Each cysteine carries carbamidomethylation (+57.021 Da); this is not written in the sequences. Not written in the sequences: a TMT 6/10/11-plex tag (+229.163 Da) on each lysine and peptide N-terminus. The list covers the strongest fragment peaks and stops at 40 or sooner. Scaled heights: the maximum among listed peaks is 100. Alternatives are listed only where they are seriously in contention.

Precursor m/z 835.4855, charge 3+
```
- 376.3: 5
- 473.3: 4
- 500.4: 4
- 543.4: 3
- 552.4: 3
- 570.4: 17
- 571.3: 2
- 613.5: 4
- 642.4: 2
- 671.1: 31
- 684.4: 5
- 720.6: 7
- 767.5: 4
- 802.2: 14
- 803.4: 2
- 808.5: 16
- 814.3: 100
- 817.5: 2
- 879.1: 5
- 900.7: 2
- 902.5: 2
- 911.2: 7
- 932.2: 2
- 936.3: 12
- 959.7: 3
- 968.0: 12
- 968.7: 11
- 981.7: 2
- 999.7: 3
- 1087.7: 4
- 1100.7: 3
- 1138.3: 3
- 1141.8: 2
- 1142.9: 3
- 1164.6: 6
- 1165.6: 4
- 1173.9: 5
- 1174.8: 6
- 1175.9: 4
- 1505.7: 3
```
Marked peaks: 376.3: y1+ +K | 473.3: y2+ +P | 570.4: y3+ +P | 684.4: y4+ +N | 902.5: y6+ +AM(ox) | 1164.6: y8+ +VY | 1505.7: y11+ +PED | 932.2: y12++ +K | 1087.7: y15++ +LVV | 543.4: b3+ +TLV | 642.4: b4+ +V | 999.7: b5+ +K | 500.4: b5++ | 613.5: b7++ +PE | 671.1: b8++ +D | 720.6: b9++ +V | 802.2: b10++ +Y | 911.2: b12++ +AM(ox) | 968.0: b13++ +N | 552.4: y3-H2O+ | 571.3: y3+ iso1 | 1165.6: y8+ iso1
Interpretation: TLVVKPEDVYAM(ox)NPPK [high]
Mods: oxidation on M12 | Calculated mass: 2503.4329 Da | Precursor error: +0.7 ppm | Explained intensity: 44% | Bonds covered: 12 of 15 | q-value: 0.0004 | Protein: Myosin-3 (Myh3, P13541) | Stretches of unproven order: L2-V3, P6-E7, A11-M12

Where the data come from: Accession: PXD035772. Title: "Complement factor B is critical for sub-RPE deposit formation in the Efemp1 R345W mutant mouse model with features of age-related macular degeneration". Derived from Mus musculus. Proteins were subjected to digestion with trypsin. The instrument in this experiment was Orbitrap Fusion Lumos; ions were fragmented by CID. Fragment m/z values are accurate only to about 0.5.